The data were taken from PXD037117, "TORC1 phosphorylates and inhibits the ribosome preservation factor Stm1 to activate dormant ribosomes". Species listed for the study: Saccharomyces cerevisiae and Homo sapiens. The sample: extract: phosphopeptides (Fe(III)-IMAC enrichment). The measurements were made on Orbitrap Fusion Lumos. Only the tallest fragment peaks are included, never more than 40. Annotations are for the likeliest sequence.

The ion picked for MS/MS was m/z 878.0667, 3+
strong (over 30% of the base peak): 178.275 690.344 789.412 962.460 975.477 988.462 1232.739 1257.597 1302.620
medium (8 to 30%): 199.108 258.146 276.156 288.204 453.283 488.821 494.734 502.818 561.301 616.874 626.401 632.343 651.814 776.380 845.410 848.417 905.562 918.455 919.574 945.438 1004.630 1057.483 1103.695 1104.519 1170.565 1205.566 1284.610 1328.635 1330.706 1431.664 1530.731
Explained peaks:
ion	m/z
y2 +EK	276.156
y6	776.380
y8 +PD	988.462
y8(2+)	494.734
b2 +KE	258.146
b6	632.343
b8 +SE	848.417
b9 +N	962.460
y10-H3PO4	1170.565
y11-H3PO4	1257.597
y12-H3PO4	1328.635
b9-NH3	945.438
parent-H3PO4(3+)	845.410
Hits:
* KEGFGLSENPFASLS(+79.97)PDEQKDEK | 95%
PTMs: phosphorylation on S15 | Error: +1.6 ppm | Order not fixed by the main ion series: K1-E2, G3-L6, S7-E8, P10-S15, P16-D17, E18-D21, E22-K23